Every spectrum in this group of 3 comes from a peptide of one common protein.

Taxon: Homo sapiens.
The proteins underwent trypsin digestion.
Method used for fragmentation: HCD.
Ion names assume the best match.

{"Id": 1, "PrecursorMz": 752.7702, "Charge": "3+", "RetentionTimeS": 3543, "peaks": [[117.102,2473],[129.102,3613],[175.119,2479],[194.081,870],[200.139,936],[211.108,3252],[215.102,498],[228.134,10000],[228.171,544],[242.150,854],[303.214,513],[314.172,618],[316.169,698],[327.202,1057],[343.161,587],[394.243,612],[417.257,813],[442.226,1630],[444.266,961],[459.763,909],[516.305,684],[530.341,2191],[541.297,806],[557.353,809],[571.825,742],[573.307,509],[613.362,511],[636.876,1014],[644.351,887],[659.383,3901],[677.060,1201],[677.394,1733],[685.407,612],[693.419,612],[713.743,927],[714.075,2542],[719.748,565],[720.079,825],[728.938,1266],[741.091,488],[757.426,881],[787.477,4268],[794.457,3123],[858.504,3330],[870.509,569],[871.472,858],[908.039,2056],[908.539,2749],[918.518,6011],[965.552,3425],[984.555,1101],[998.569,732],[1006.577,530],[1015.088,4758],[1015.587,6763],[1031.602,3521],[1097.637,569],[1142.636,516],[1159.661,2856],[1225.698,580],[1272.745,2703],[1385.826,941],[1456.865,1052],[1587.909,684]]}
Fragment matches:
b2 228.13
y17++ iso1 1015.59
y7 918.52
y17++ 1015.09
y6 787.48
y5 659.38
y8 1031.60
y16++ 965.55
y14++ 858.50
b2-NH3 211.11
y13++ 794.46
y9 1159.66
y15++ iso1 908.54
y10 1272.75
y1 175.12
y4 530.34
y15++ 908.04
y17+++ iso1 677.39
b4 442.23
y12++ 728.94
y17+++ 677.06
b9 984.56
b3 327.20
y12 1456.87
y10++ 636.88
internal KMAI 444.27
y11 1385.83
a2 200.14
y7++ 459.76
b8 871.47
internal LQ 242.15
y18+++ iso1 720.08
y3 417.26
b5 541.30
y9-NH3++ 571.83
internal MAI 316.17
y8++ 516.31
y13 1587.91
internal VDV 314.17
y6++ 394.24
y11++ 693.42
internal QVD 343.16
b11 1225.70
b10 1097.64
y18+++ 719.75
internal VK 228.17
y17-NH3++ 1006.58
y9-NH3 1142.64
y2 303.21
internal VD 215.10
Peptide: VQVDVKMAILQIMKELNKR
Confidence: secure

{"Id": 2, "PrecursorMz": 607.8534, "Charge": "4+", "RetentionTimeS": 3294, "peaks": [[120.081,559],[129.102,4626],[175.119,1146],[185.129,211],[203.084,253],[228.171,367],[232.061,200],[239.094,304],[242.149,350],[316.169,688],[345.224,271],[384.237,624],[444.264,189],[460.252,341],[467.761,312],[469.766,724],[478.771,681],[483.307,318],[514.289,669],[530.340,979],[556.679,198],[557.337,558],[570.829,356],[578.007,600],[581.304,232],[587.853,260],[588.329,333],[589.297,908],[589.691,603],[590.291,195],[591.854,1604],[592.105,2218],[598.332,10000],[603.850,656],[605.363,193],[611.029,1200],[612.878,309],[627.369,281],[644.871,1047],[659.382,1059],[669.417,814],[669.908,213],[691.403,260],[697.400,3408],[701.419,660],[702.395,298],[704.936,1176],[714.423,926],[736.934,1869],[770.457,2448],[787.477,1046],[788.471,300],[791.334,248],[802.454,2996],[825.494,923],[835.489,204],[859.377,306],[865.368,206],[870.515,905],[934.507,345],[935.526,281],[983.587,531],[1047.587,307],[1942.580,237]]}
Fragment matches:
b5 598.33
b6 697.40
y13++ 802.45
y6-NH3 770.46
prec-CH4SO++++ iso1 592.11
y12++ 736.93
prec-CH4SO++++ 591.85
y15+++ 611.03
y12-CH4SO++ 704.94
y1 175.12
y5 659.38
y10++ 644.87
y6 787.48
y4 530.34
b7 825.49
y7-CH4SO 870.52
y11-CH4SO++ 669.42
b8-H2O++ 469.77
internal MAI 316.17
b8++ 478.77
b9++ 514.29
y11++ 701.42
b3 384.24
y14+++ 578.01
b2-NH3++ 120.08
internal VK 228.17
b10++ 570.83
internal LQ 242.15
y7 934.51
y9++ 588.33
b4 483.31
y7++ 467.76
y10-CH4SO++ 612.88
y8 1047.59
b11++ 627.37
b12++ 691.40
internal MA 203.08
b5-NH3 581.30
internal AI 185.13
internal KMAI 444.26
Peptide: RVQVDVKMAILQIM(ox)KELNKR
Confidence: secure

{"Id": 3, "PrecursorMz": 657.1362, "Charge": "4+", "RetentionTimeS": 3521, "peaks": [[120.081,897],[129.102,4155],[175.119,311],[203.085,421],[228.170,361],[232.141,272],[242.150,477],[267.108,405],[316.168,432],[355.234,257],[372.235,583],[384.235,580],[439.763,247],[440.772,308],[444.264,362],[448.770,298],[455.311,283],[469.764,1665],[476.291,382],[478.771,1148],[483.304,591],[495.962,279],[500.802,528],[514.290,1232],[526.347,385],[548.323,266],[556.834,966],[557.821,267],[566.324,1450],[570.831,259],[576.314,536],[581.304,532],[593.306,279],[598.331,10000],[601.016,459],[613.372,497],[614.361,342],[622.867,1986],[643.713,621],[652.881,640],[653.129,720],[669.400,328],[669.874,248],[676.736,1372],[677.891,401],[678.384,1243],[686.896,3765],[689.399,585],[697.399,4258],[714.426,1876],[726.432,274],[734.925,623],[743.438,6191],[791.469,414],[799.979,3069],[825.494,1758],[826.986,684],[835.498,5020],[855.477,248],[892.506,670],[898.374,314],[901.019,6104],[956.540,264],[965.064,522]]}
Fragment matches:
b5 598.33
y12++ 743.44
y15++ 901.02
y14++ 835.50
b6 697.40
y11++ 686.90
y13++ 799.98
y10++ 622.87
b7 825.49
b8-H2O++ 469.76
y9++ 566.32
y17+++ 676.74
y11-NH3++ 678.38
b9++ 514.29
b8++ 478.77
b2-NH3++ 120.08
prec-NH3++++ iso1 653.13
y14-NH3++ 826.99
y15-NH3++ 892.51
prec-NH3++++ 652.88
y12-NH3++ 734.93
y16+++ 643.71
b4 483.30
y6++ 372.24
b3 384.24
b5-NH3 581.30
y8++ 500.80
y16++ 965.06
internal LQ 242.15
y15+++ 601.02
internal MAI 316.17
internal MA 203.09
y13-NH3++ 791.47
y11-H2O++ 677.89
internal KMAI 444.26
internal VK 228.17
a6 669.40
y1 175.12
a4 455.31
y12+++ 495.96
y6-NH3 726.43
y2 232.14
b8 956.54
b10++ 570.83
internal ILQ 355.23
y7-NH3 855.48
Peptide: RVQVDVKMAILQIMKELNKRGR
Confidence: secure

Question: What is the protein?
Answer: Transcription intermediary factor 1-beta (TRIM28, Q13263).

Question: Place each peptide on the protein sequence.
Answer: RVQVDVKMAILQIMKELNKR (290-309), RVQVDVKMAILQIMKELNKRGR (290-311), VQVDVKMAILQIMKELNKR (291-309).

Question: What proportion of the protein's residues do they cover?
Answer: Of the 835 residues in the protein, the peptides cover 22, or 3%.